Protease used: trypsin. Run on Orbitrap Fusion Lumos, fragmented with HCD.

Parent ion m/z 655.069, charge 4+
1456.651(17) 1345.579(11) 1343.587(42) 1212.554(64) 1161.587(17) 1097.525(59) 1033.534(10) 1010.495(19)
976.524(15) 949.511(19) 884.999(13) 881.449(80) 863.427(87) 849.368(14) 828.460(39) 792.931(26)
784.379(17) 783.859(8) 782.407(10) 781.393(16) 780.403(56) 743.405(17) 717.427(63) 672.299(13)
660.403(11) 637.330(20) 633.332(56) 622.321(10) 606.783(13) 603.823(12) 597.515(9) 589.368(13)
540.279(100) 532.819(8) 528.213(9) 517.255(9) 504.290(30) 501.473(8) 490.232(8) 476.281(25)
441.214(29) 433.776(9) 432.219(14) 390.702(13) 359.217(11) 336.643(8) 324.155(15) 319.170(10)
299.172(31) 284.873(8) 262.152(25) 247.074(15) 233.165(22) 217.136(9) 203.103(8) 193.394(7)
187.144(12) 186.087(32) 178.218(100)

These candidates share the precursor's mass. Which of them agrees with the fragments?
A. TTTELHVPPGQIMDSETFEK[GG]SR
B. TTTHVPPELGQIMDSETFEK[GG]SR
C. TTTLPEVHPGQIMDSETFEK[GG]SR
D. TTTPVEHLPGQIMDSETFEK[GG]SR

(B)

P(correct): 99%
Fragment ions: 186.087 [int. GQ], 203.103 [b2], 247.074 [int. MD], 262.152 [y2], 299.172 [int. LGQ], 319.170 [b6++], 324.155 [int. PPE], 390.702 [y5++], 432.219 [b8++], 441.214 [b4], 504.290 [y3], 540.279 [b5], 606.783 [y9++], 622.321 [int. PPELGQ], 633.332 [y4], 637.330 [b6], 672.299 [y10++], 780.403 [y5], 783.859 [y12-H2O++], 863.427 [b8], 881.449 [y6], 1010.495 [y7], 1033.534 [b10], 1097.525 [y8], 1161.587 [b11], 1212.554 [y9], 1343.587 [y10]